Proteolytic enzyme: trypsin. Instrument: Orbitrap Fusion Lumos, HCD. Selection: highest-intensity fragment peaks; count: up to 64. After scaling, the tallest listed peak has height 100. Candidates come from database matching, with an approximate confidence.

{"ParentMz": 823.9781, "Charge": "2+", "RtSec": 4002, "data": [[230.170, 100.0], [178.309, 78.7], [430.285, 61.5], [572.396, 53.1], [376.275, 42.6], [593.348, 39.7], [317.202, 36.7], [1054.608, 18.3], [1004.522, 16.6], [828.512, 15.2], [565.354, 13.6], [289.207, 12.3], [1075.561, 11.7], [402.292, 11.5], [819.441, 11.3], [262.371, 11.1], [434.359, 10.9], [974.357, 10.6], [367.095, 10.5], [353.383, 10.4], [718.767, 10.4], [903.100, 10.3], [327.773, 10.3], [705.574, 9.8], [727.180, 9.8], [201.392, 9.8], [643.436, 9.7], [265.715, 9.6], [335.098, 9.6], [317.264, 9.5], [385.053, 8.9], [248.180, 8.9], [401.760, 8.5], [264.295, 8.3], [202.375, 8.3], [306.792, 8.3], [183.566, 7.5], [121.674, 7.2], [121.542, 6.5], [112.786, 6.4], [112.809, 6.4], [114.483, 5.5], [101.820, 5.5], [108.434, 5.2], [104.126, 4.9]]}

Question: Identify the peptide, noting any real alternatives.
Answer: {"[+229.1629]-SLYPEGQAPVK[+229.1629]": "firm"}

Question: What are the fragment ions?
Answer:
230.170 → whole tag
430.285 → b2
572.396 → y3
376.275 → y1
593.348 → b3
317.202 → b1
1054.608 → y8
1004.522 → b7
828.512 → y6
565.354 → a3
289.207 → a1
1075.561 → b8
402.292 → a2
819.441 → b5
643.436 → y4

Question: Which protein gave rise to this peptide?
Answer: Transgelin-2 (Tagln2, Q9WVA4), residues 68 to 78.